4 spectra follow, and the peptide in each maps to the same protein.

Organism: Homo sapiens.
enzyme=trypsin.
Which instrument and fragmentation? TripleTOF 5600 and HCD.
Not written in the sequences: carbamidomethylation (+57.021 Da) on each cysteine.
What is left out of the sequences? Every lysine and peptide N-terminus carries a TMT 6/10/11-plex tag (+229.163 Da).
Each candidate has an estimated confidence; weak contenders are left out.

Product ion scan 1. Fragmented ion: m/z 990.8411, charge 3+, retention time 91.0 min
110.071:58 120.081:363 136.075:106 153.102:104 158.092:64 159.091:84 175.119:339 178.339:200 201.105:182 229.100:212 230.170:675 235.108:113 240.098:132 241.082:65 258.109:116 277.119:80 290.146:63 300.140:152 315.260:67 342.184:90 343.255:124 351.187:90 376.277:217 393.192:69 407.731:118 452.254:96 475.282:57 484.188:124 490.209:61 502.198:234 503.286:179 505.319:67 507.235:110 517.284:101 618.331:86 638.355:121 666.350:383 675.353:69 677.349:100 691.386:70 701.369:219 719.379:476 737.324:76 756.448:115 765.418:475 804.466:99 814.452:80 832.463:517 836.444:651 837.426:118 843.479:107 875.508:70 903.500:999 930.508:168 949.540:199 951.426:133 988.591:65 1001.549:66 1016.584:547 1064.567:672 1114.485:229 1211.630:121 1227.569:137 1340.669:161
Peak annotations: {"y1 +R": 175.119, "y3 +SM": 393.192, "y4 +N": 507.235, "y6 +TE": 737.324, "y8 +DV": 951.426, "y9 +Y": 1114.485, "y10 +L": 1227.569, "b3 +GTE": 517.284, "b4 +T": 618.331, "b5 +T": 719.379, "b6 +L": 832.463, "b7 +A": 903.500, "b8 +L": 1016.584, "y1-17": 158.092, "y4-17": 490.209, "b5-18": 701.369, "b6-18": 814.452, "a5": 691.386, "a6": 804.466, "a7": 875.508, "a8": 988.591, "int. PMA": 300.140, "int. LPM": 342.184, "int. PMASD": 502.198, "imm Y": 136.075, "cleaved tag": 230.170}
Ranking:
* GTETTLALPMASDLLLYDVTENSMR [99%]

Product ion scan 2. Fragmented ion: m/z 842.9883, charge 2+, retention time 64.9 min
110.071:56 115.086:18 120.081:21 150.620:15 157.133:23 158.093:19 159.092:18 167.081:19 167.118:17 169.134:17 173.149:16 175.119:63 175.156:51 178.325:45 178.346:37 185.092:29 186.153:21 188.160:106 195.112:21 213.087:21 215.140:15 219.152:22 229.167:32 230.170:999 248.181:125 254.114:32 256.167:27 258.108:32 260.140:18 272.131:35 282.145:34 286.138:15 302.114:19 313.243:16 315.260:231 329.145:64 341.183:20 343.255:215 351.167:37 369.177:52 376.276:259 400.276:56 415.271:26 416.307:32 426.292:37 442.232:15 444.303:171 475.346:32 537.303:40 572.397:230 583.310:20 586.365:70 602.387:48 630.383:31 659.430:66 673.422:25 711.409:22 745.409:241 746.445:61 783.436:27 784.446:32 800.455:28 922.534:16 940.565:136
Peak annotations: {"y1 +K": 376.276, "y2 +V": 475.346, "y3 +P": 572.397, "y4 +S": 659.430, "y7 +PPS": 940.565, "b1 +I": 343.255, "b2 +T": 444.303, "b3 +W": 630.383, "b4 +D": 745.409, "b2-18": 426.292, "a1": 315.260, "a2": 416.307, "a3": 602.387, "int. PPS": 282.145, "int. PPSS": 369.177, "imm W": 159.092, "cleaved tag": 230.170}
Ranking:
* ITWDPPSSPVK [99%]

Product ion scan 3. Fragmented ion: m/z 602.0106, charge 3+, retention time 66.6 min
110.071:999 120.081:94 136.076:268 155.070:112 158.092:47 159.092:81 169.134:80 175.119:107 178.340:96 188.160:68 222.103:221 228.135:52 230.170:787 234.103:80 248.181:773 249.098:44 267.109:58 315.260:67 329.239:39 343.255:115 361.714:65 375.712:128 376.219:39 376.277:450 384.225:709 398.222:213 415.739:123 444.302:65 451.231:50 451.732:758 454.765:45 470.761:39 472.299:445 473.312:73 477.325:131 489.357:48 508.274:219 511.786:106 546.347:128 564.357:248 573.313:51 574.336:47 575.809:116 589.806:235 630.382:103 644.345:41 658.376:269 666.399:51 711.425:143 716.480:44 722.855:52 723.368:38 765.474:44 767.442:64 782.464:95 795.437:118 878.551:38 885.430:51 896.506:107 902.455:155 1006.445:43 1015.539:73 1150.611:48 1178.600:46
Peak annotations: {"y1 +K": 376.277, "y2 +T": 477.325, "y3 +S": 564.357, "y4 +F": 711.425, "y5 +A": 782.464, "y6 +N": 896.506, "b1 +I": 343.255, "b2 +E": 472.299, "b3 +W": 658.376, "b4 +H": 795.437, "b4^2+": 398.222, "b5^2+ +L": 454.765, "b6^2+ +N": 511.786, "y3-18": 546.347, "a1": 315.260, "a2": 444.302, "a3": 630.382, "a4": 767.442, "imm H": 110.071, "imm F": 120.081, "imm W": 159.092, "cleaved tag": 230.170}
Ranking:
* IEWHLNAFSTK [99%]

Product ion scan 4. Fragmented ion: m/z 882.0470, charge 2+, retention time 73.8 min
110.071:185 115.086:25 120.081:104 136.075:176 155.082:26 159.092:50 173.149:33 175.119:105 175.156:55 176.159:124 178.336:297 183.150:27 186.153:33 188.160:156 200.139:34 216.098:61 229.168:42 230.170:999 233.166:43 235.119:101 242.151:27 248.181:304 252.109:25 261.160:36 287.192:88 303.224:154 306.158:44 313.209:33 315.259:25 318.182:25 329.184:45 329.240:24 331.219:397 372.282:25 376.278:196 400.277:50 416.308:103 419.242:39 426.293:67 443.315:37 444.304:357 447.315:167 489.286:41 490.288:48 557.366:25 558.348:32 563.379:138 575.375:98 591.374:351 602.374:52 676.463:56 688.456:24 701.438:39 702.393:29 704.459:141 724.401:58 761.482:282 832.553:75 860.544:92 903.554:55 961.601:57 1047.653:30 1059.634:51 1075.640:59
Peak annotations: {"y1 +K": 376.278, "y2 +A": 447.315, "y3 +Q": 575.375, "y4 +L": 688.456, "y6 +TN": 903.554, "y8 +GV": 1059.634, "b1 +T": 331.219, "b2 +L": 444.304, "b3 +F": 591.374, "b4 +L": 704.459, "b5 +G": 761.482, "b6 +V": 860.544, "b7 +T": 961.601, "b8 +N": 1075.640, "y3-18": 557.366, "y3-17": 558.348, "b2-18": 426.293, "a1": 303.224, "a2": 416.308, "a3": 563.379, "a4": 676.463, "a6": 832.553, "int. TN": 216.098, "int. LF-28": 233.166, "int. LQ": 242.151, "int. LF": 261.160, "int. FLG": 318.182, "int. TNL": 329.184, "imm F": 120.081, "cleaved tag": 230.170}
Ranking:
* TLFLGVTNLQAK [99%]

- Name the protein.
  Collagen alpha-1(XIV) chain (COL14A1, Q05707).